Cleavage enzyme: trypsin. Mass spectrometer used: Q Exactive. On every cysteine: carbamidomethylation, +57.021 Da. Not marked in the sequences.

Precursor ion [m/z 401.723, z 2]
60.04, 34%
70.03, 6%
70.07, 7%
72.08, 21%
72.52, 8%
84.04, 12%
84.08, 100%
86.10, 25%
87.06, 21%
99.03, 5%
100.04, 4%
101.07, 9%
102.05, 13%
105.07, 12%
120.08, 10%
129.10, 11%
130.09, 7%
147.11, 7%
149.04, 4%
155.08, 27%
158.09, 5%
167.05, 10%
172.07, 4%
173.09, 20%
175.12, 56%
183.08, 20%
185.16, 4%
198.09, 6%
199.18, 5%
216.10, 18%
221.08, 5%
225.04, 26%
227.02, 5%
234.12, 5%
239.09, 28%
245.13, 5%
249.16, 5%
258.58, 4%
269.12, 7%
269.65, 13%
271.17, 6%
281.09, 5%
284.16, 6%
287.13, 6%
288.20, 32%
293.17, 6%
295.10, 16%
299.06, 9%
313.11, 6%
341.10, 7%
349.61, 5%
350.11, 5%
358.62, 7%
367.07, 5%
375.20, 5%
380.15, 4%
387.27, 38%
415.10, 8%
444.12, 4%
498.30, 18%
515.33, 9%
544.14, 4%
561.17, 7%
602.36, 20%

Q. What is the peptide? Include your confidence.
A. EASQVIR (confidence 0.99)

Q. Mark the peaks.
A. 175.12: y1, 387.27: y3, 60.04: imm(S), 288.20: y2, 86.10: imm(L/I), 72.08: imm(V), 173.09: a2, 183.08: b2-H2O, 602.36: y5, 498.30: y4-NH3, 102.05: a1, 84.04: imm(E-H2O), 101.07: imm(Q), 515.33: y4, 269.12: int ASQ-H2O, 287.13: int ASQ, 293.17: y5-NH3^2, 271.17: y2-NH3, 158.09: y1-NH3

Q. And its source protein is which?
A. sulfate adenylyltransferase (cysNC, A0A0K2G723), residues 545 to 551.

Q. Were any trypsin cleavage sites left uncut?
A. It has none.

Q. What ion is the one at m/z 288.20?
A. The ion y2 gives the peak at m/z 288.20; it corresponds to the last 2 residues (IR), charge 1+.